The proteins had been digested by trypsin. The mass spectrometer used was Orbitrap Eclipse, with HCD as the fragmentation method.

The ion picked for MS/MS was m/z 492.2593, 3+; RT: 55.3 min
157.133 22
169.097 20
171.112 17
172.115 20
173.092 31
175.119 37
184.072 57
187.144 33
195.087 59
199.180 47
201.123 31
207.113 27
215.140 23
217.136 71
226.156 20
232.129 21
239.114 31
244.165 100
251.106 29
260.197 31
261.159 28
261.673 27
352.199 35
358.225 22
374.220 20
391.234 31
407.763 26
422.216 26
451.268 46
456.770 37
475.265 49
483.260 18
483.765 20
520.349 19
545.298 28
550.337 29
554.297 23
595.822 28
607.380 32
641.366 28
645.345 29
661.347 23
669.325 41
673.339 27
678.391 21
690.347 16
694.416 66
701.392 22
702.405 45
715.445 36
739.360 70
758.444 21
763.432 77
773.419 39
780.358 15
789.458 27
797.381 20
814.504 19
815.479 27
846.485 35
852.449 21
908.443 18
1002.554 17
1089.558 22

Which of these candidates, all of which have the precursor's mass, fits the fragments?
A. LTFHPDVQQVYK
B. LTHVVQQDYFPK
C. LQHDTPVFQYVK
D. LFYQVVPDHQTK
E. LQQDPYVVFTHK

Answer: B, LTHVVQQDYFPK.

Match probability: 99%
Matched peaks:
187.144 → a2
215.140 → b2
226.156 → y2-H2O
244.165 → y2
352.199 → b3
391.234 → y3
451.268 → b4
550.337 → b5
554.297 → y4
669.325 → y5
678.391 → b6
780.358 → y6-NH3
797.381 → y6